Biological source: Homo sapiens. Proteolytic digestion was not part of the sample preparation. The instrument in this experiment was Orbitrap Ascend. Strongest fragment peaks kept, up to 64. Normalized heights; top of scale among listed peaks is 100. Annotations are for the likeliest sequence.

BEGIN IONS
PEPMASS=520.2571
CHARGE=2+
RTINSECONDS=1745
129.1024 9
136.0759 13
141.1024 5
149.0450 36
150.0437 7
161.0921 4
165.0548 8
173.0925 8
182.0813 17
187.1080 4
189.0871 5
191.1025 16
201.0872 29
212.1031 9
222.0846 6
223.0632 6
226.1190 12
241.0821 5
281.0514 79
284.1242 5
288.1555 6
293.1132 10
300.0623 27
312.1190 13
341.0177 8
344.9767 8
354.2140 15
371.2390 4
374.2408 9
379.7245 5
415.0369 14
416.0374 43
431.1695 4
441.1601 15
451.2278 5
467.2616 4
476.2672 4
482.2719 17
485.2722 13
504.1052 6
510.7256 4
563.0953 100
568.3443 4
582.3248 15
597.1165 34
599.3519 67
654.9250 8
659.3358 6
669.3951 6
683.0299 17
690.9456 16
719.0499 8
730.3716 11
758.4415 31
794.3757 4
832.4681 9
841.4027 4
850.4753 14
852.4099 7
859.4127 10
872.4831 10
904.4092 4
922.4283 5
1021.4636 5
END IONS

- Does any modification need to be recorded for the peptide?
  Yes. Modification list: cyclisation to pyroglutamate on the N-terminus.

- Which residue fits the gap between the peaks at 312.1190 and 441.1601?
  The distance between the peaks is 129.0411, which fits the residue mass of glutamate (E), 129.0426.

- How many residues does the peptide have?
  It contains 9 residues.

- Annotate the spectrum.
  374.2408: y3 +KQV
599.3519: y5 +PQ
241.0821: b2 +[Gln->pyro-Glu]-QE
312.1190: b3 +A
441.1601: b4 +E
794.3757: b7 +PQK
922.4283: b8 +Q
485.2722: y4-NH3
582.3248: y5-NH3
904.4092: b8-H2O
284.1242: a3

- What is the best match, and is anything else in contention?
  [Gln->pyro-Glu]-QEAEPQKQV [99%]
Another precursor seems to contribute: APNPAKATVTA [z=2] - y2 191.1025, b5 451.2278, y8 758.4415, b9 850.4753, y9 872.4831